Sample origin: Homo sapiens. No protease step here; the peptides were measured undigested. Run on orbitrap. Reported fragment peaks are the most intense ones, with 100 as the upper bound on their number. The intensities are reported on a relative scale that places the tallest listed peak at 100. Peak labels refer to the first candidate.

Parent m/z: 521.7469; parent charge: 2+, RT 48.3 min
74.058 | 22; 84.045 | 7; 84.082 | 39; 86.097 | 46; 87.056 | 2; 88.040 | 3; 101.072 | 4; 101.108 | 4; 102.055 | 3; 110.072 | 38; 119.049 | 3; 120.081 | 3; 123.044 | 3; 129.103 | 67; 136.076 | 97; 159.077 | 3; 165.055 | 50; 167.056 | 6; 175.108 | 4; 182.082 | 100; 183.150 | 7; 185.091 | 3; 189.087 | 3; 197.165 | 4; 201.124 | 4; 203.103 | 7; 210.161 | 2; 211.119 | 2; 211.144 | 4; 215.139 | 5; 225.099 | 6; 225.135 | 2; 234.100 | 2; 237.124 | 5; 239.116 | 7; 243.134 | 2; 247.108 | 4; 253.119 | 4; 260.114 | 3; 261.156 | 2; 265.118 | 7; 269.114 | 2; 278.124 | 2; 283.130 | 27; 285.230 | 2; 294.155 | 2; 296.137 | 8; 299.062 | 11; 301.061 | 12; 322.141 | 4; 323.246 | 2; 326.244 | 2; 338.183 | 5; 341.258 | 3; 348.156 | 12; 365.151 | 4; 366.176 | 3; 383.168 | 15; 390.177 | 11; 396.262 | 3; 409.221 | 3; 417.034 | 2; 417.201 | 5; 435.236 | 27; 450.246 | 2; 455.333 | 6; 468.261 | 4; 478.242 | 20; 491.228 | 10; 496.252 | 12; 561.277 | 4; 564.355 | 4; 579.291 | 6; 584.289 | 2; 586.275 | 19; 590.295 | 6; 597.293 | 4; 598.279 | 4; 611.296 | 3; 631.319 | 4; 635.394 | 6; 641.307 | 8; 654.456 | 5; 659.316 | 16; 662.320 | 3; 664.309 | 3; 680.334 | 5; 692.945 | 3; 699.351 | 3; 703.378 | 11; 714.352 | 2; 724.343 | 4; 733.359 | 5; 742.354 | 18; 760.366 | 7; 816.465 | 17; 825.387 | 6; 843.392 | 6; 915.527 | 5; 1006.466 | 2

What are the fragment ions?
* 86.097 = imm(L/I)
* 110.072 = imm(H)
* 136.076 = imm(Y)
* 159.077 = b2
* 175.108 = int TT-CO
* 182.082 = y1
* 185.091 = int TT-H2O
* 201.124 = int SL
* 203.103 = int TT
* 211.119 = int TH-CO
* 225.099 = int HS
* 239.116 = int TH
* 265.118 = y2-H2O
* 278.124 = b3-H2O
* 283.130 = y2
* 296.137 = b3
* 338.183 = int HSL
* 383.168 = b4
* 468.261 = a5
* 478.242 = b5-H2O
* 496.252 = b5
* 631.319 = a6
* 641.307 = b6-H2O
* 659.316 = b6
* 742.354 = b7-H2O
* 760.366 = b7

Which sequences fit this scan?
1. GTHSLYTTY (prob. 99%)
Probably co-isolated: KVIIVTHAY (2+), giving y2 253.119, b3 341.258, y3 390.177, y4 491.228, y5 590.295, b6 654.456, y6 703.378, y7 816.465, y8 915.527